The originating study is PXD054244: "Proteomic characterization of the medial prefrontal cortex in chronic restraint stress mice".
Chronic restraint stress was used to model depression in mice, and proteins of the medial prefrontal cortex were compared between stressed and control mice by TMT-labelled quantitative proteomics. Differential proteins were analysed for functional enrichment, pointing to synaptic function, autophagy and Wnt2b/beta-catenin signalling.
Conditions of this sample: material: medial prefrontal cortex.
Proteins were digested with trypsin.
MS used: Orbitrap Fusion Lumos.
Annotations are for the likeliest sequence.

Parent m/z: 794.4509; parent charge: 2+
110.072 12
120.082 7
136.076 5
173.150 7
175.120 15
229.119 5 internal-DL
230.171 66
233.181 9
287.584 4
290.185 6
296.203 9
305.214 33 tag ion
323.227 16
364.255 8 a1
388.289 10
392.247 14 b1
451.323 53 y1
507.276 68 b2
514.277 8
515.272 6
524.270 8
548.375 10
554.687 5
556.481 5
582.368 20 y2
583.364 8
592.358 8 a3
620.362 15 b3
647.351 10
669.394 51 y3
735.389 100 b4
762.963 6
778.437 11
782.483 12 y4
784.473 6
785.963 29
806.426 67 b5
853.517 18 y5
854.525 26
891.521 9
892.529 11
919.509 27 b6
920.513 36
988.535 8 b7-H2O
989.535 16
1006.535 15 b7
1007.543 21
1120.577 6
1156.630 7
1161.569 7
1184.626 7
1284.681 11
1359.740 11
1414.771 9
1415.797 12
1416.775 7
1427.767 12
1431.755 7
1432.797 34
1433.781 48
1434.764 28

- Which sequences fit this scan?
  (+304.21)-SDLDAISMK(+304.21), probability 99%

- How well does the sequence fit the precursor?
  A theoretical m/z of 794.4490 puts the error at +2.4 ppm.

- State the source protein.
  Microtubule-actin cross-linking factor 1, isoforms 1/2/3/4 (Macf1, Q9QXZ0), residues 1106 to 1114.

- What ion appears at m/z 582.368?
  m/z 582.368 is labelled y2, which refers to the last 2 residues (MK), charge 1+.

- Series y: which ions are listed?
  y1, y2, y3, y4 and y5.